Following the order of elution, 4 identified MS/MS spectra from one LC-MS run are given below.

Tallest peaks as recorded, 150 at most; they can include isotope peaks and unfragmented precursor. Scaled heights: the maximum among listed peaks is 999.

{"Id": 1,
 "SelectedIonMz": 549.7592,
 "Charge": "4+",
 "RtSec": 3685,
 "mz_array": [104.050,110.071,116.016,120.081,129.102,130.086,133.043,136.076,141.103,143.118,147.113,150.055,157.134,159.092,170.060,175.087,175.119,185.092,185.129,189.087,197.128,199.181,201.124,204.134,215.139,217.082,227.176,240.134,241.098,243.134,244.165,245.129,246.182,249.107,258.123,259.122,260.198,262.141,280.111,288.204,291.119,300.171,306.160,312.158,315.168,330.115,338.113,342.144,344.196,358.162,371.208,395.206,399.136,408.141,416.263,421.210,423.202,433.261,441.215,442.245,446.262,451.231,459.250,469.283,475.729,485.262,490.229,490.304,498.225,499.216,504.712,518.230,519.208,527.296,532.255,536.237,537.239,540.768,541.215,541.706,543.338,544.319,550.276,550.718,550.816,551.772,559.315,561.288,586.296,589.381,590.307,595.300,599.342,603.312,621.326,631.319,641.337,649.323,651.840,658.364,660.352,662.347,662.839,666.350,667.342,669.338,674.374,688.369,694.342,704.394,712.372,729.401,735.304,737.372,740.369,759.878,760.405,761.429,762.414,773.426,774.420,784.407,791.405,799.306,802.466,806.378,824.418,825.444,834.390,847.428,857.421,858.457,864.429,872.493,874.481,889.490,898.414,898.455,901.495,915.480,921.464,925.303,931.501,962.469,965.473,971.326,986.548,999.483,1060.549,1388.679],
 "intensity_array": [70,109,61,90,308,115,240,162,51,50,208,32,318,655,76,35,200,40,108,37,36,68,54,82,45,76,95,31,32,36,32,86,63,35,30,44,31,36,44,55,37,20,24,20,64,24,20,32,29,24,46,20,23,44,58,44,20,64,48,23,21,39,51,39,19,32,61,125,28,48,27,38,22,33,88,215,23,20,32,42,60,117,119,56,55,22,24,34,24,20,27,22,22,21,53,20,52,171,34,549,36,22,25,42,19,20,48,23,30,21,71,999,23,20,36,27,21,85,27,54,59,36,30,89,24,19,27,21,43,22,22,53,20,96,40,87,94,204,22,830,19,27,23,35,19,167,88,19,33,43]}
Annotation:
| m/z | ion |
|---|---|
| 147.113 | y1 |
| 246.182 | y2 |
| 197.128 | y3(2+) |
| 490.304 | y4 |
| 589.381 | y5 |
| 704.394 | y6 |
| 965.473 | y8 |
| 551.772 | y9(2+) |
| 694.342 | y12(2+) |
| 421.210 | b3 |
| 536.237 | b4 |
| 649.323 | b5 |
| 129.102 | y1-18 |
| 130.086 | y1-17 |
| 518.230 | b4-18 |
| 519.208 | b4-17 |
| 631.319 | b5-18 |
| 621.326 | a5 |
| 110.071 | immonium H |
| 120.081 | immonium F |
| 133.043 | immonium C(cam) |
| 136.076 | immonium Y |
| 537.239 | b4+i |
Leading candidate: KYEDIC[Carbamidomethyl]PSTHNM[Oxidation]DVPFVK
Chance of being right: 0.90
Lower-ranked matches: none in contention
Matched intensity: 19%

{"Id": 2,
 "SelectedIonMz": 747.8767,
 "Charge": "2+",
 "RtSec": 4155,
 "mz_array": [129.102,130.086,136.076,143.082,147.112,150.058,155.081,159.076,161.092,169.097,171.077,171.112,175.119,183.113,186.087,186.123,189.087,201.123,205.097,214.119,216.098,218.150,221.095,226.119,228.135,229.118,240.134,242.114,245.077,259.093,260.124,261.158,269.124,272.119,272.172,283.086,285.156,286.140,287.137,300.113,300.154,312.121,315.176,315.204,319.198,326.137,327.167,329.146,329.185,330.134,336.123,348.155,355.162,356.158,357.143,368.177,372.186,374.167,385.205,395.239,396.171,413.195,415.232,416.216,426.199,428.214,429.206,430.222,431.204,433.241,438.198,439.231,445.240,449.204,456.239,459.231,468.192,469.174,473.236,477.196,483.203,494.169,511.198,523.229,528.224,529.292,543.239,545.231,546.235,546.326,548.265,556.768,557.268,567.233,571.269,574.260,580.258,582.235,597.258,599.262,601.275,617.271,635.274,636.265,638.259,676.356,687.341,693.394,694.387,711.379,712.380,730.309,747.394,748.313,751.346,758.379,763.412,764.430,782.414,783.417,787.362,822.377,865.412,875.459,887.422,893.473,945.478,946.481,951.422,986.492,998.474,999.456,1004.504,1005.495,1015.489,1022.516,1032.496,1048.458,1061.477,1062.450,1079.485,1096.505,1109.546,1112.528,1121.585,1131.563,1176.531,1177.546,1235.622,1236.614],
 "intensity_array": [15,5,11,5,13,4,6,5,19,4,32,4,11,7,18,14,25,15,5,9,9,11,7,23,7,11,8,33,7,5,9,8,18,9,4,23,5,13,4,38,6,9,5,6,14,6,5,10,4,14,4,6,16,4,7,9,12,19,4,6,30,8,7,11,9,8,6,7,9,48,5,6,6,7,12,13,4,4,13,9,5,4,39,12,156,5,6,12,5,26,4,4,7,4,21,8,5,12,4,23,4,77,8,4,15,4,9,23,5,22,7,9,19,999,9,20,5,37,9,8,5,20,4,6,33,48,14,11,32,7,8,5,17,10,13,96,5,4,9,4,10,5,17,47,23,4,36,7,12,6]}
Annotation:
| m/z | ion |
|---|---|
| 147.112 | y1 |
| 218.150 | y2 |
| 319.198 | y3 |
| 433.241 | y4 |
| 546.326 | y5 |
| 693.394 | y6 |
| 764.430 | y7 |
| 893.473 | y8 |
| 1022.516 | y9 |
| 1121.585 | y10 |
| 1235.622 | y11 |
| 189.087 | b2 |
| 260.124 | b3 |
| 374.167 | b4 |
| 473.236 | b5 |
| 129.102 | y1-18 |
| 130.086 | y1-17 |
| 201.123 | y2-17 |
| 415.232 | y4-18 |
| 416.216 | y4-17 |
| 875.459 | y8-18 |
| 1004.504 | y9-18 |
| 1005.495 | y9-17 |
| 171.077 | b2-18 |
| 242.114 | b3-18 |
| 356.158 | b4-18 |
| 357.143 | b4-17 |
| 161.092 | a2 |
| 445.240 | a5 |
| 269.124 | int(NTA-18) |
| 285.156 | int(ANV) |
| 287.137 | int(NTA) |
| 329.185 | int(INT) |
| 348.155 | int(EAF) |
| 372.186 | int(SANV) |
| 477.196 | int(EEAF) |
Leading candidate: TSANVEEAFINTAK
Chance of being right: 0.99
Lower-ranked matches: none in contention
Matched intensity: 22%
Probably co-isolated: FGIPQEAIDSM[Oxidation]NR, charge 2, m/z 747.36; its peaks: y1 175.119, b2 205.097, y4 523.229, y5 638.259, y6 751.346, y7 822.377, y8 951.422, y9 1079.485, y10 1176.531

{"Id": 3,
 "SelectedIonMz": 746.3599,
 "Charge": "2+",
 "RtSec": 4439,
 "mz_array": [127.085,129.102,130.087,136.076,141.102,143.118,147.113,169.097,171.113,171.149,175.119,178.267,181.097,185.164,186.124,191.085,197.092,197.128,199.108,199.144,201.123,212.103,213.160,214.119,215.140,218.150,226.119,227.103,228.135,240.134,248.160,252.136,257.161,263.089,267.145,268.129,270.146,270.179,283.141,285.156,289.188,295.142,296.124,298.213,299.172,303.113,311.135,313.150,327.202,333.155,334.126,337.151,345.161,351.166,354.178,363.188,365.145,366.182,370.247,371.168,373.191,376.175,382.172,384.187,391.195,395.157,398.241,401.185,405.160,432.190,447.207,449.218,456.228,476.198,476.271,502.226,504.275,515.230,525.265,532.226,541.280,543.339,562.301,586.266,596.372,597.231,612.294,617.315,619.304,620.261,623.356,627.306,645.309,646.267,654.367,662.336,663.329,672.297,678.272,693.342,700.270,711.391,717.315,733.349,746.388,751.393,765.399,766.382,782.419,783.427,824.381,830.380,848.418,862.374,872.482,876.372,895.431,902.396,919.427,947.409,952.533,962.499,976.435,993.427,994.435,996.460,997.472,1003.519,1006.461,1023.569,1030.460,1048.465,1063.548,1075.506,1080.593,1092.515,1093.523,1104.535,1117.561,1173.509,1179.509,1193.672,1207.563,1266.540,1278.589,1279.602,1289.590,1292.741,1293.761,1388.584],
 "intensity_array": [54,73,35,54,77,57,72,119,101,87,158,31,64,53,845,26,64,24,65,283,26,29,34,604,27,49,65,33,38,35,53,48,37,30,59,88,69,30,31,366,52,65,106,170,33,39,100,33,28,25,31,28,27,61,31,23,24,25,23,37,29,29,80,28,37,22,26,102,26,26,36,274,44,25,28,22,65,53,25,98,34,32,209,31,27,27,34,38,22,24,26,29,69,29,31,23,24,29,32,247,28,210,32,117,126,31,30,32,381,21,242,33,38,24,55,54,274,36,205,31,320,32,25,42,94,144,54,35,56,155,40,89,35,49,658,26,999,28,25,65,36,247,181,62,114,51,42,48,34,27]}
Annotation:
| m/z | ion |
|---|---|
| 147.113 | y1 |
| 218.150 | y2 |
| 289.188 | y3 |
| 449.218 | y4 |
| 562.301 | y5 |
| 693.342 | y6 |
| 824.381 | y7 |
| 895.431 | y8 |
| 996.460 | y9 |
| 1093.523 | y10 |
| 1207.563 | y11 |
| 1278.589 | y12 |
| 214.119 | b2 |
| 285.156 | b3 |
| 129.102 | y1-18 |
| 130.087 | y1-17 |
| 201.123 | y2-17 |
| 432.190 | y4-17 |
| 1075.506 | y10-18 |
| 197.092 | b2-17 |
| 267.145 | b3-18 |
| 268.129 | b3-17 |
| 382.172 | b4-17 |
| 186.124 | a2 |
| 257.161 | a3 |
| 143.118 | int(VA-28) |
| 171.113 | int(VA) |
| 181.097 | int(PT-18) |
| 199.108 | int(PT) |
| 212.103 | int(NP) |
| 252.136 | int(PTA-18) |
| 263.089 | int(MM) |
| 270.146 | int(PTA) |
| 283.141 | int(ANP) |
| 295.142 | int(NPT-18) |
| 303.113 | int(C[Carbamidomethyl]AA) |
| 313.150 | int(NPT) |
| 334.126 | int(AMM) |
| 345.161 | int(LC[Carbamidomethyl]A) |
| 376.175 | int(MML) |
| 384.187 | int(ANPT) |
| 401.185 | int(PTAM) |
| 405.160 | int(MLC[Carbamidomethyl]) |
| 447.207 | int(AMML) |
| 476.198 | int(MLC[Carbamidomethyl]A) |
| 532.226 | int(PTAMM) |
| 645.309 | int(PTAMML) |
| 997.472 | y9+i |
| 1279.602 | y12+i |
Leading candidate: NVANPTAMMLC[Carbamidomethyl]AAK
Chance of being right: 0.99
Lower-ranked matches: none in contention
Matched intensity: 49%
Probably co-isolated: EPSMEWNDITDR, charge 2, m/z 746.82; its peaks: y1 175.119, b2 227.103, y3 391.195, y4 504.275, y5 619.304, y6 733.349, y7 919.427, y8 1048.465, y9 1179.509, y10 1266.540

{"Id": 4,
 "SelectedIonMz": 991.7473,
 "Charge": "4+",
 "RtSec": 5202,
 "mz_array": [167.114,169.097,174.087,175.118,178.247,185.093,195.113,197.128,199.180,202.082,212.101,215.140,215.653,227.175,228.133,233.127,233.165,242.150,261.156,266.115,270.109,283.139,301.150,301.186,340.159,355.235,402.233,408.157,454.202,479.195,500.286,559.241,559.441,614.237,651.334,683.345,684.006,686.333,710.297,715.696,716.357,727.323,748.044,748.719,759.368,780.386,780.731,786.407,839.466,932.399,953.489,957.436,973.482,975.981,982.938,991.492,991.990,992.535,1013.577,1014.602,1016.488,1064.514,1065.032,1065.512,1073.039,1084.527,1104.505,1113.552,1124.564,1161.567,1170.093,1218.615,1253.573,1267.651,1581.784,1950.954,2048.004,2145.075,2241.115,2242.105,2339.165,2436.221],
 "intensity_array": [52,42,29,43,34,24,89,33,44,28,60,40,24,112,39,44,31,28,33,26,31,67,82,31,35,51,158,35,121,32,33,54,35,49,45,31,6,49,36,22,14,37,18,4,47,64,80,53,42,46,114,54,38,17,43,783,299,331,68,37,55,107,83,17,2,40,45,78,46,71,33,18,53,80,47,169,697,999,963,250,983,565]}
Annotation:
| m/z | ion |
|---|---|
| 175.118 | y1 |
| 1013.577 | y8 |
| 1950.954 | y16 |
| 975.981 | y16(2+) |
| 2048.004 | y17 |
| 683.345 | y17(3+) |
| 2145.075 | y18 |
| 1073.039 | y18(2+) |
| 715.696 | y18(3+) |
| 748.044 | y19(3+) |
| 2339.165 | y20 |
| 1170.093 | y20(2+) |
| 780.386 | y20(3+) |
| 2436.221 | y21 |
| 1218.615 | y21(2+) |
| 227.175 | b2 |
| 500.286 | b4 |
| 953.489 | b9 |
| 1064.514 | y18-17(2+) |
| 1161.567 | y20-17(2+) |
| 199.180 | a2 |
| 169.097 | int(AP) |
| 195.113 | int(PP) |
| 197.128 | int(VP) |
| 212.101 | int(NP) |
| 261.156 | int(FL) |
| 283.139 | int(PQG) |
| 340.159 | int(QNP) |
| 408.157 | int(PYM[Oxidation]) |
| 454.202 | int(PGGQN) |
| 479.195 | int(PYM[Oxidation]A) |
Leading candidate: IIIC[Carbamidomethyl]PGGQNPYM[Oxidation]APPPPPPPQGVC[Carbamidomethyl]HC[Carbamidomethyl]VPVFLERPR
Chance of being right: 0.90
Lower-ranked matches: none in contention
Matched intensity: 50%

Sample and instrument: Experimental condition: organism: Cuerna striata; material: spermatostyles (pooled from several males); extract: SDS-PAGE gel slice, in-gel tryptic digest; fraction: gel slice 4. The protease here was trypsin. Run on Orbitrap Fusion Lumos.